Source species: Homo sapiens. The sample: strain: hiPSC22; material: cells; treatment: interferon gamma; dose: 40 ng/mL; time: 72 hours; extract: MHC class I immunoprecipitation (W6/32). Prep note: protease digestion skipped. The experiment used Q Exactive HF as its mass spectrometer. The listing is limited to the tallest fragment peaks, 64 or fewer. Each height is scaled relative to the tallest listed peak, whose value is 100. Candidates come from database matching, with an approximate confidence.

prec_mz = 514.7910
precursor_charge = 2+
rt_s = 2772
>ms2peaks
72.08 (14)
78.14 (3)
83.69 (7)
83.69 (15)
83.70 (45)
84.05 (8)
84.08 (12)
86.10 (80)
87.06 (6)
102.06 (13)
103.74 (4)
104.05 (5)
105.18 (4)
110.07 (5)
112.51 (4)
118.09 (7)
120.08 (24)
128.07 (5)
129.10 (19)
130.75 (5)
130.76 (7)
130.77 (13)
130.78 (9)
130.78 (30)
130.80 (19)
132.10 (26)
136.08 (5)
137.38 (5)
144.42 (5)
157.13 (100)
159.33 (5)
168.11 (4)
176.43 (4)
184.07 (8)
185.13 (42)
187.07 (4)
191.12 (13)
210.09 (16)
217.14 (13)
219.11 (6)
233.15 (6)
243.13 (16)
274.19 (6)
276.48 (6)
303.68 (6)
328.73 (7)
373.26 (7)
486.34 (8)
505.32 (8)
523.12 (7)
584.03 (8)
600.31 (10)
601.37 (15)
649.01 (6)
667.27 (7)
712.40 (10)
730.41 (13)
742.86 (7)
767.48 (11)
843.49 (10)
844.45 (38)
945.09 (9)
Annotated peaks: 118.09: y1 +V; 274.19: y2 +R; 373.26: y3 +V; 486.34: y4 +I; 601.37: y5 +D; 730.41: y6 +E; 844.45: y7 +N; 185.13: b2 +AL; 712.40: y6-H2O; 157.13: a2; 72.08: imm. V; 84.05: imm. E-H2O; 86.10: imm. L/I; 87.06: imm. N; 102.06: imm. E
Putative peptide: ALNEDIVRV
Confidence: 0.99
Mods: none
Theoretical neutral mass: 1027.5662 Da
Precursor error: +1.2 ppm
Share of listed intensity explained: 44%
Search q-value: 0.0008
Source protein: Kinesin-like protein KIF7 (KIF7, Q2M1P5)
Position in protein: 966-974
Order taken from the database: A1-L2